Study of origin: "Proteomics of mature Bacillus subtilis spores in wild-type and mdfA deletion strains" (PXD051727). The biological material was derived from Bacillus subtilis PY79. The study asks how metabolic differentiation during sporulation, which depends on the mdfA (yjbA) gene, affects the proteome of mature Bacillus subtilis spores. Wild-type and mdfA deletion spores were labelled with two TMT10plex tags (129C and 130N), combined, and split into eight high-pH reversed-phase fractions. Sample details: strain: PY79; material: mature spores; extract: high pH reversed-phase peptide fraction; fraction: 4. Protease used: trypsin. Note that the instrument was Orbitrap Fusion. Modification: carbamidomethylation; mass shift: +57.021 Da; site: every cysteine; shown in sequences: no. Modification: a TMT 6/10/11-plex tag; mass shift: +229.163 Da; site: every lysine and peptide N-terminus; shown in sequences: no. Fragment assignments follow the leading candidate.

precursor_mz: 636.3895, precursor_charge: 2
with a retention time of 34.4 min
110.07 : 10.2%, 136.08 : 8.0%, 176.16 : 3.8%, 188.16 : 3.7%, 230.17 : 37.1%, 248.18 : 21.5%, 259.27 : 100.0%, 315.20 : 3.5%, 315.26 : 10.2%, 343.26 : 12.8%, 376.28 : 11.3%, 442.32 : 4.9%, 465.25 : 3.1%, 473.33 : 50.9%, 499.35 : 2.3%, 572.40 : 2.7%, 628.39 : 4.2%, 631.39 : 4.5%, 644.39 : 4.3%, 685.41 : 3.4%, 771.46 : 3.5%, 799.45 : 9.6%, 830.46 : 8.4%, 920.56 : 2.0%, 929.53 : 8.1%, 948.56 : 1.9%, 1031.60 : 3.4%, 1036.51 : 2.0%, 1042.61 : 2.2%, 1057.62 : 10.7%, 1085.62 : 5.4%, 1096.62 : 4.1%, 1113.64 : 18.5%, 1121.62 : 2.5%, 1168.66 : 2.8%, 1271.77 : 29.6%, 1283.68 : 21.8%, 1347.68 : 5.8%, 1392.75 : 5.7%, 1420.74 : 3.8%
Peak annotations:
  376.28 y1
  473.33 y2
  644.39 y4
  830.46 y6
  929.53 y7
  343.26 b1
  442.32 b2
  499.35 b3
  628.39 b4
  685.41 b5
  799.45 b6
  315.26 a1
  771.46 a6
  1271.77 p
  230.17 intact tag
Sequence: IVGEGNPK (confident)
PTMs: only the fixed ones
Chemical formula: C51[13C]8H100N12[15N]2O16
Calculated mass: 1270.7651 Da
Share of listed intensity explained: 44%
Bonds covered: 7 of 7
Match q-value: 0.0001
Protein match: Putative disulfide oxidoreductase YuzD (yuzD, O32118)
Location: 84-91